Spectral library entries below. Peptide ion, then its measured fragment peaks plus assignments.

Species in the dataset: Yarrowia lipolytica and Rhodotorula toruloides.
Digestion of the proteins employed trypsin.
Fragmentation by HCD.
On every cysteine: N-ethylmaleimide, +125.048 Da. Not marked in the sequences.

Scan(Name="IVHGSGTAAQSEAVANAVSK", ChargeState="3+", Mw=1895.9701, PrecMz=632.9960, peakList=[(129.101, 8, "y1-H2O"), (131.080, 8), (136.074, 7), (147.112, 11, "y1"), (175.118, 12), (178.319, 21), (189.086, 7, "int. SE-CO"), (200.102, 9, "int. AQ"), (217.081, 16, "int. SE"), (234.144, 25, "y2"), (273.118, 10), (281.173, 8), (288.119, 9, "int. SEA"), (333.213, 9, "y3"), (353.186, 16, "b8-H2O++"), (361.962, 7), (362.194, 12, "b8++"), (374.710, 8), (383.712, 13), (388.703, 11, "b9-H2O++"), (397.711, 21, "b9++"), (404.250, 10, "y4"), (406.230, 9), (433.234, 16), (440.092, 8), (447.742, 10), (449.749, 9), (461.740, 18, "b10++"), (496.251, 21, "b11-H2O++"), (505.255, 17, "b11++"), (518.292, 25, "y5"), (543.278, 18, "y11-H2O++"), (553.784, 16), (556.276, 10), (560.772, 21, "b12-H2O++"), (569.783, 13, "b12++"), (589.330, 95, "y6"), (596.295, 10, "b13-H2O++"), (605.302, 17, "b13++"), (615.303, 11), (616.290, 12), (618.302, 12), (624.304, 9), (624.839, 12), (626.990, 16, "parent-H2O+++"), (652.341, 11, "b7"), (681.326, 8), (688.398, 75, "y7"), (705.368, 18, "b8-H2O"), (723.379, 67, "b8"), (759.435, 100, "y8"), (764.410, 14), (782.880, 15), (794.415, 72, "b9"), (841.372, 9), (855.913, 20), (879.430, 26), (888.475, 33, "y9"), (894.483, 8, "a10"), (922.475, 53, "b10"), (975.510, 88, "y10"), (976.496, 10), (991.494, 17, "b11-H2O"), (1209.577, 15, "b13")])
Conf.: 99%